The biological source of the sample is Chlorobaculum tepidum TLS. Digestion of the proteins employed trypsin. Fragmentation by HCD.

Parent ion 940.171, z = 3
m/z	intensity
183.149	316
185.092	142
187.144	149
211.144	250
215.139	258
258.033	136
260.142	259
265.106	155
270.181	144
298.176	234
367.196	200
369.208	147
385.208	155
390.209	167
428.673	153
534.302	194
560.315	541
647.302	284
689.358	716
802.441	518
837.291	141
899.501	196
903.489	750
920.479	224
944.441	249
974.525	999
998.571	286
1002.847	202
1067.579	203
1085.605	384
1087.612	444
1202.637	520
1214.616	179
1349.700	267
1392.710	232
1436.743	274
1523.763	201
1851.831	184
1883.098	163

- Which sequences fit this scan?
  AAMKPISSLVSPLSSFDLATLEAVQSR
Certainty: 99%
Close rivals: none close

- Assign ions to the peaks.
  390.209: y3+, 560.315: y5+, 689.358: y6+, 802.441: y7+, 903.489: y8+, 974.525: y9+, 1087.612: y10+, 1202.637: y11+, 1349.700: y12+, 1436.743: y13+, 1523.763: y14+, 899.501: b9+, 998.571: b10+, 1085.605: b11+, 534.302: b11-H2O++, 183.149: internal-PI-CO, 185.092: internal-SP, 187.144: internal-TL-CO, 211.144: internal-PI, 215.139: internal-TL, 260.142: internal-MK, 298.176: internal-PIS, 385.208: internal-PISS, 647.302: internal-PLSSFD

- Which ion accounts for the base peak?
  The peak at m/z 974.525 comes from y9+, that is, the last 9 residues (ATLEAVQSR), charge 1+.

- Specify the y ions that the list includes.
  y3, y5, y6, y7, y8, y9, y10, y11, y12, y13 and y14.

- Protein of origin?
  Chorismate synthase (aroC, Q8KCI9), residues 314 to 340.

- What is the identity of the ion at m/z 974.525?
  mz=974.525; ion=y9+; description=the last 9 residues (ATLEAVQSR), charge 1+